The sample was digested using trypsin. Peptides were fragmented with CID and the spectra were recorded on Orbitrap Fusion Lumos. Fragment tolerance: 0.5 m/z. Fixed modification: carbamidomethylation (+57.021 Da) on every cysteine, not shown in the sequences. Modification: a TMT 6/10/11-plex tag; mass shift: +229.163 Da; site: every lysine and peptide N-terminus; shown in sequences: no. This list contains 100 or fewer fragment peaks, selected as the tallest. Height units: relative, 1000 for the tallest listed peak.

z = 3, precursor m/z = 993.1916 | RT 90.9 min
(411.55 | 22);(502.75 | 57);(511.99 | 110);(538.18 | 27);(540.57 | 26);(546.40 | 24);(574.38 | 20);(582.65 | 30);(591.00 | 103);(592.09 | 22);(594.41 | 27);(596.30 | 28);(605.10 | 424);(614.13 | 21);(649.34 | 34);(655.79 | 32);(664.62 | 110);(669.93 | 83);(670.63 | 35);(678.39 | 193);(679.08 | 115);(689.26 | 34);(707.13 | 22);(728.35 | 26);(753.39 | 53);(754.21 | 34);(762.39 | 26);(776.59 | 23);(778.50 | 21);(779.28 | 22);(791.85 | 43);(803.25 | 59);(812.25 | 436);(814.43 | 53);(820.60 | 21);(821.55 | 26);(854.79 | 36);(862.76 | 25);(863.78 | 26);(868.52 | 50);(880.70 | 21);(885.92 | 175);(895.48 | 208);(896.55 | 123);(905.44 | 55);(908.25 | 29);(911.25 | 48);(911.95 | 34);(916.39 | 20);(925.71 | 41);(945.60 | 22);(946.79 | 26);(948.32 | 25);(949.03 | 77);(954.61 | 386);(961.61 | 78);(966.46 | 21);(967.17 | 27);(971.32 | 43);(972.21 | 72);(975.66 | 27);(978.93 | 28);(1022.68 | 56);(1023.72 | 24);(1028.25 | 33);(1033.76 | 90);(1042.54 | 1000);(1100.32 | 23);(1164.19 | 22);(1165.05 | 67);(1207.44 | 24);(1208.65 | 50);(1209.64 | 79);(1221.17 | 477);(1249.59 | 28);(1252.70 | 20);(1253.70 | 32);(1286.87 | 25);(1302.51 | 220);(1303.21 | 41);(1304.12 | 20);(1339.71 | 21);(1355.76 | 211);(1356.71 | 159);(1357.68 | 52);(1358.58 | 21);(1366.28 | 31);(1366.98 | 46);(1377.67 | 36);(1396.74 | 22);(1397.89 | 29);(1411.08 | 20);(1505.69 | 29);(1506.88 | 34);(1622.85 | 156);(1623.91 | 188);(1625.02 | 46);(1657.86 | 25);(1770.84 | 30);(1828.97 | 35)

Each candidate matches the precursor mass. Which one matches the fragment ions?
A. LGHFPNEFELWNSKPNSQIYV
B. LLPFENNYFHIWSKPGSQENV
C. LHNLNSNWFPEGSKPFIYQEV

(C)
Ion matches (b and y): 5 for A, 2 for B and 28 for C.

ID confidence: near certain
Peak labels: 538.18 [y4]; 895.48 [y7]; 1252.70 [y8]; 1339.71 [y9]; 1396.74 [y10]; 1622.85 [y12]; 812.25 [y12++]; 885.92 [y13++]; 594.41 [b3]; 821.55 [b5]; 1022.68 [b7]; 511.99 [b7++]; 1208.65 [b8]; 605.10 [b8++]; 1355.76 [b9]; 678.39 [b9++]; 1042.54 [b14++]; 1164.19 [b16++]; 1302.51 [b18++]; 1366.28 [b19++]; 954.61 [b20+++]; 896.55 [y7 13C]; 1023.72 [b7 13C]; 1356.71 [b9 13C]; 1623.91 [y12 13C]